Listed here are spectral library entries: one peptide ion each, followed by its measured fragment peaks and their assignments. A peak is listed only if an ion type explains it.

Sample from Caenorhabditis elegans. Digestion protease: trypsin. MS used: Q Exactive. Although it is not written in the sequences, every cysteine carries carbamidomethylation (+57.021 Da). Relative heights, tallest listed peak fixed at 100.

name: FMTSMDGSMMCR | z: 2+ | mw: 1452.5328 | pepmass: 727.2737
m/z,Rel. Int.,label
120.081,88,immonium F
175.119,23,y1
251.122,100,a2
279.116,24,b2
597.228,21,y4
741.282,79,y6
856.306,48,y7
987.339,22,y8
1074.372,48,y9
1175.419,59,y10
$$$$
Match probability: 0.99

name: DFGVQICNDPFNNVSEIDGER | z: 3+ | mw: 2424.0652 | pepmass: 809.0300
m/z,Rel. Int.,label
175.119,15,y1
229.093,7,int NN
235.108,13,a2
263.106,6,b2
285.156,8,int GVQ
320.123,31,b3
361.182,30,y3
419.192,9,b4
476.210,7,y4
589.291,12,y5
660.333,8,b6
805.366,100,y7
904.444,13,y8
1132.537,11,y10
$$$$
Match probability: 0.99

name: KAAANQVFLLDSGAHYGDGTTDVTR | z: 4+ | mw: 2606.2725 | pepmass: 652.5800
m/z,Rel. Int.,label
201.123,18,int VT
228.133,22,int QV
292.662,22,b6^2+
375.234,40,y3
472.263,14,b9^2+
567.291,20,b6-NH3
584.315,72,b6
591.310,14,y5
611.276,56,y11^2+
683.383,100,b7
718.826,56,y14^2+
749.375,61,y7
776.334,97,y15^2+
813.433,14,b8-NH3
830.455,74,b8
832.884,98,y16^2+
889.416,69,y17^2+
921.425,78,y9
943.533,59,b9
962.952,40,y18^2+
1084.495,76,y10
1221.539,15,y11
$$$$
Match probability: 0.90